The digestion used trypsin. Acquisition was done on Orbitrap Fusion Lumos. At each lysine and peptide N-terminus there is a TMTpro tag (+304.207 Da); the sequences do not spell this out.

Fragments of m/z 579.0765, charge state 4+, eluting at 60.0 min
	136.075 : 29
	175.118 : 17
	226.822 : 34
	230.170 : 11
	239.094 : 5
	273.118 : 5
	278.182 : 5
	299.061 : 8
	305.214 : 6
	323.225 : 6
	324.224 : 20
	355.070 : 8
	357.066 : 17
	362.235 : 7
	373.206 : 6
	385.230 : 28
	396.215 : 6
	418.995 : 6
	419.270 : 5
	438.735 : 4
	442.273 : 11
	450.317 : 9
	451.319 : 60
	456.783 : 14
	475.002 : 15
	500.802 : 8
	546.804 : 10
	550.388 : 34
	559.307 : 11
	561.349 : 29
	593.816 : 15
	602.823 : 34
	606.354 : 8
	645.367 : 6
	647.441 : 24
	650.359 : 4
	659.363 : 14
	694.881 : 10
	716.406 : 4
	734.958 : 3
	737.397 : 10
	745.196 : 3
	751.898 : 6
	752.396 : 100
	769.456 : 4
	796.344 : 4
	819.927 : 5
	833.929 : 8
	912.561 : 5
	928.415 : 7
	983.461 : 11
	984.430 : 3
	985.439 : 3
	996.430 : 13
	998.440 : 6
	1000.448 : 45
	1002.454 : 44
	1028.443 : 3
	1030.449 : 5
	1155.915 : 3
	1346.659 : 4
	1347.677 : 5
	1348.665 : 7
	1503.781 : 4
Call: HYRDLQSIADYPVK (confidence 99%)
Elemental formula: C93[13C]14H167N23[15N]4O29; Calculated monoisotopic mass: 2312.2774 Da; Share of listed intensity explained: 46%; Cleavages seen: 10 of 13; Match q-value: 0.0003; Observed mass: 2312.277 Da; Order taken from the database: Y2-D4, L5-Q6
Peak assignments: 136.075 [immonium Y], 305.214 [cleaved tag], 324.224 [y3++], 373.206 [b6+++], 438.735 [b4++], 442.273 [b1], 451.319 [y1], 550.388 [y2], 559.307 [b6++], 593.816 [b7-H2O++], 602.823 [b7++], 647.441 [y3], 650.359 [b8-H2O++], 659.363 [b8++], 694.881 [b9++], 752.396 [b10++], 833.929 [b11++], 1503.781 [b10]
Likely also present: GPFMMDR (2+), giving 175.118 [y1], 606.354 [b3], 737.397 [b4], 796.344 [y6], 983.461 [b6]